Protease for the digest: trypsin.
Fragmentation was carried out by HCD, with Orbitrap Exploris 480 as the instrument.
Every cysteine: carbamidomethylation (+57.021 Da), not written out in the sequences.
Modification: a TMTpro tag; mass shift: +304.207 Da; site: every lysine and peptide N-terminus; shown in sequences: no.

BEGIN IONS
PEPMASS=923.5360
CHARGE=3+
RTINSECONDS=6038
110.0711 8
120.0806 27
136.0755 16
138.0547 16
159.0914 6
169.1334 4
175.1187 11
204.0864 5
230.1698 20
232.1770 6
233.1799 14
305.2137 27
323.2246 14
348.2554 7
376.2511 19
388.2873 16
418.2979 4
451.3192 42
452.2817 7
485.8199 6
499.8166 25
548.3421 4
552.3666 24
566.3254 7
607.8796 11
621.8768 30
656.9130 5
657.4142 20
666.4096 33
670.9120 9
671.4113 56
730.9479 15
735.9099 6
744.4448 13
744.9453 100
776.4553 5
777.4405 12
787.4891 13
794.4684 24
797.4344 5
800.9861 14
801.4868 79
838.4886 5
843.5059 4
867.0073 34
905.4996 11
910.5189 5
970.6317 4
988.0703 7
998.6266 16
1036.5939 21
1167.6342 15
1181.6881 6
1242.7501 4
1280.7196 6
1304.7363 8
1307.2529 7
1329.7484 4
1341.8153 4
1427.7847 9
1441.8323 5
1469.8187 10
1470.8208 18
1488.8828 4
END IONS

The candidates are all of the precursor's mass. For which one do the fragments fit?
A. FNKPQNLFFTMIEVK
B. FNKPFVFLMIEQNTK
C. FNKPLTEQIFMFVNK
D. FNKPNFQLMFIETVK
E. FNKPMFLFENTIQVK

B, peptide FNKPFVFLMIEQNTK.

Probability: 99%
Fragment annotation:
Imm-F 120.0806
whole tag 305.2137
y_1 451.3192
b_1 452.2817
b_3++ 499.8166
b_4++ 548.3421
y_2 552.3666
b_2 566.3254
b_5++ 621.8768
y_3 666.4096
b_6++ 671.4113
b_7++ 744.9453
y_4-H2O 776.4553
y_4-NH3 777.4405
y_4 794.4684
b_8++ 801.4868
b_9++ 867.0073
y_5-H2O 905.4996
a_3 970.6317
b_11++ 988.0703
b_3 998.6266
y_6 1036.5939
y_7 1167.6342
b_5 1242.7501
y_8 1280.7196
b_6 1341.8153
y_9 1427.7847
b_7 1488.8828